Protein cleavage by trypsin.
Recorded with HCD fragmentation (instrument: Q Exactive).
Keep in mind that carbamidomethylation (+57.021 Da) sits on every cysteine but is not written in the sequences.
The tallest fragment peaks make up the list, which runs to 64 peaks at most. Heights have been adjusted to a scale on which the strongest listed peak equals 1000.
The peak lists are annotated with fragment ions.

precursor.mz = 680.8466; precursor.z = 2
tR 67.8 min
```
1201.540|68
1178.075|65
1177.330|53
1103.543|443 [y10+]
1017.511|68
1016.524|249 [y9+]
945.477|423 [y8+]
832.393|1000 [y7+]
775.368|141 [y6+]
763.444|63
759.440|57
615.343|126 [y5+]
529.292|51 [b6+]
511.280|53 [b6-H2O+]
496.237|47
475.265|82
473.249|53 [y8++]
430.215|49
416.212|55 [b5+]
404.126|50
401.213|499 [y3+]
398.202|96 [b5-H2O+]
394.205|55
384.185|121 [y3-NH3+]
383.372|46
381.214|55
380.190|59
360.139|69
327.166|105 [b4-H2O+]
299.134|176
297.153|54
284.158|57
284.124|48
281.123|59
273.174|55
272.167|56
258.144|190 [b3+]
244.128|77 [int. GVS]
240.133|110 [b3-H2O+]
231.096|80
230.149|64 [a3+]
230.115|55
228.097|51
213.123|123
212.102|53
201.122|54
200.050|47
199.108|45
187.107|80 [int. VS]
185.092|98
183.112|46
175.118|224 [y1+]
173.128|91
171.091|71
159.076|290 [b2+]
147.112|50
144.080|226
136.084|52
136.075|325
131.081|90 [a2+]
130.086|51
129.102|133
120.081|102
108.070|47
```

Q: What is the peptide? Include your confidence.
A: {"TGVSALGCTLPER": 0.99}

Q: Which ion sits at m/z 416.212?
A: m/z 416.212 = b5+; the first 5 residues (TGVSA), charge 1+.

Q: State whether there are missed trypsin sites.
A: There are none.

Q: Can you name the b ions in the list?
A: b2, b3, b5 and b6.